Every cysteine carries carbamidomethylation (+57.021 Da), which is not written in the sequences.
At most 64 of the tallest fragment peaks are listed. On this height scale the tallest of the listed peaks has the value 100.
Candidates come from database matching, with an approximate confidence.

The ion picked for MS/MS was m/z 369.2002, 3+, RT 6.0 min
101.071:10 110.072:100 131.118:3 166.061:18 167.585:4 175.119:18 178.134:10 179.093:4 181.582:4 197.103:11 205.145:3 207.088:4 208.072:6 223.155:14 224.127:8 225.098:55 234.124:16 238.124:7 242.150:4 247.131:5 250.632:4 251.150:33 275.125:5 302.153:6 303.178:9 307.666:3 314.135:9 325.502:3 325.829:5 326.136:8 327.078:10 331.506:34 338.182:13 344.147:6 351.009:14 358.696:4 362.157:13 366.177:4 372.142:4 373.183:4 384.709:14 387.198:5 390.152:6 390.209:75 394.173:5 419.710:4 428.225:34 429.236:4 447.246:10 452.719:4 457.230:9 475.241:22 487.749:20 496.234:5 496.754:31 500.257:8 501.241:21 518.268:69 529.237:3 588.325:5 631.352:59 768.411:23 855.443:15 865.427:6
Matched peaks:
ion	m/z
y1	175.12
y2	303.18
y3	390.21
y4	518.27
y5	631.35
y6	768.41
y6++	384.71
y7	855.44
y7++	428.23
y8++	496.75
y8+++	331.51
b2	251.15
b3	338.18
b4	475.24
b4++	238.12
b5	588.33
b6++	358.70
y3-NH3	373.18
y4-H2O	500.26
y4-NH3	501.24
y4-H2O++	250.63
y5-NH3++	307.67
y7-NH3++	419.71
y8-H2O++	487.75
b4-H2O	457.23
a2	223.16
a4	447.25
int(HS-CO)	197.10
int(HS-H2O)	207.09
int(HS)	225.10
int(LQ)	242.15
int(HSH-H2O)	344.15
int(HSH)	362.16
immonium Q	101.07
immonium H	110.07
What it could be:
1. LHSHLQSQR, 99%
Modified residues: none
Formula: C46H76N18O14
Monoisotopic mass: 1104.5788 Da
Intensity explained: 80%
Backbone bonds with an ion: 8 of 8
From protein: Bromodomain and PHD finger-containing protein 3 (BRPF3, Q9ULD4)
Observed mass: 1104.579 Da

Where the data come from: Sample source (organism): Homo sapiens. Conditions of this sample: strain: U2OS; material: cells; extract: SUMO-modified peptides enriched; method: Q Exactive HF, fractionated; fraction: fraction 5. Enzymatic digestion was performed using trypsin. For these spectra the fragmentation method was HCD.